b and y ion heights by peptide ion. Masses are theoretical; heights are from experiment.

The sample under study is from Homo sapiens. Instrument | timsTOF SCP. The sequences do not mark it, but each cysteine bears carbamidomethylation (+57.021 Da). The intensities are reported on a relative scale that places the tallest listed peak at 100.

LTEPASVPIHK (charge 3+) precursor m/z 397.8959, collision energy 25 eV
284.172 (36) y(2)
344.182 (37) b(3)
397.256 (31) y(3)
424.753 (55) y(8) 2+
494.309 (100) y(4)
512.271 (52) b(5)
593.377 (3) y(5)
599.304 (24) b(6)
680.409 (55) y(6)
751.446 (34) y(7)
848.499 (13) y(8)

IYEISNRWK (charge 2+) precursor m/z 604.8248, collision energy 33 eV
277.155 (39) b(2)
333.192 (71) y(2)
406.197 (100) b(3)
489.293 (33) y(3)
519.281 (36) b(4)
690.368 (36) y(5)
803.452 (45) y(6)
876.457 (20) b(7)
932.495 (15) y(7)

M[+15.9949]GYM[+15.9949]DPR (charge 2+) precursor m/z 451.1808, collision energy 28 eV
272.172 (100) y(2)
368.127 (51) b(3)
515.163 (46) b(4)
534.234 (76) y(4)
630.190 (37) b(5)
697.297 (49) y(5)
754.319 (47) y(6)

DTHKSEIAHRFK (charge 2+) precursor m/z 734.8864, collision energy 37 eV
294.181 (53) y(2)
354.141 (85) b(3)
450.282 (27) y(3)
482.236 (24) b(4)
569.268 (66) b(5)
658.378 (58) y(5)
698.310 (100) b(6)
771.462 (41) y(6)
900.505 (22) y(7)
987.537 (45) y(8)
1115.632 (35) y(9)
1175.592 (32) b(10)

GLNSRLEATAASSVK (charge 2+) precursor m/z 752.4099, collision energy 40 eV
246.181 (49) y(2)
333.213 (59) y(3)
420.245 (66) y(4)
491.282 (59) y(5)
528.289 (41) b(5)
663.367 (54) y(7)
734.404 (100) y(8)
770.416 (74) b(7)
942.500 (85) b(9)
1013.537 (34) b(10)
1084.575 (55) b(11)
1171.607 (48) b(12)

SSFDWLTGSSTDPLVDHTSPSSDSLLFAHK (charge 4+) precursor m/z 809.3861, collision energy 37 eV
437.167 (73) b(4)
615.361 (64) y(5)
623.246 (35) b(5)
728.445 (41) y(6)
736.330 (41) b(6)
815.477 (52) y(7)
837.378 (43) b(7)
894.399 (46) b(8)
927.473 (13) y(17) 2+
976.000 (83) y(18) 2+
1033.513 (100) y(19) 2+
1084.037 (81) y(20) 2+
1109.500 (60) b(21) 2+
1250.104 (42) y(24) 2+